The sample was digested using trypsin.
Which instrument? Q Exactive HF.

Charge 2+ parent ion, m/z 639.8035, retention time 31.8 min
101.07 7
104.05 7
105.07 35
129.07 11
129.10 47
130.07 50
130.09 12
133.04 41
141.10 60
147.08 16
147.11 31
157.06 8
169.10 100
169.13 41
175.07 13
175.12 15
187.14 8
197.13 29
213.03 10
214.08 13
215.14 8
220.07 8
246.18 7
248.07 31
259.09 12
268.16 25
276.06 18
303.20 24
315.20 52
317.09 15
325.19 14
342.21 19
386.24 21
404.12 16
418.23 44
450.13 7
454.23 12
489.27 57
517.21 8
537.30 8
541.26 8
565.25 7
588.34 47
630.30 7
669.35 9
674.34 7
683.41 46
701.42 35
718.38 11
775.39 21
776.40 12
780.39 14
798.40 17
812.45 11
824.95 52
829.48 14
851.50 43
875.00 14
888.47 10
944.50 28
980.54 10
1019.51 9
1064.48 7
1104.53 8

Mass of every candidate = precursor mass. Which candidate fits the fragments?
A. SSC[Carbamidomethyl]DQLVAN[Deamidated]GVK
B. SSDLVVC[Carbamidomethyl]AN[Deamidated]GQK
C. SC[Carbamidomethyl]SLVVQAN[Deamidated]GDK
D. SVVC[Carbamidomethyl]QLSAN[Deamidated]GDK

Selected: A, SSC[Carbamidomethyl]DQLVAN[Deamidated]GVK. Per candidate, the matched b and y ions number 12 for A, 3 for B, 3 for C and 1 for D.

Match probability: 99%
Assignments:
immonium Q 101.07
y1-H2O 129.10
y1-NH3 130.09
immonium C(cam) 133.04
a2 147.08
y1 147.11
b2-H2O 157.06
b2 175.07
y2 246.18
y3 303.20
b3-H2O 317.09
int. C[Carbamidomethyl]DQ 404.12
y4 418.23
b4 450.13
y5 489.27
int. C[Carbamidomethyl]DQL 517.21
y6 588.34
y7 701.42
y8-NH3 812.45
y8 829.48
y9 944.50
y10 1104.53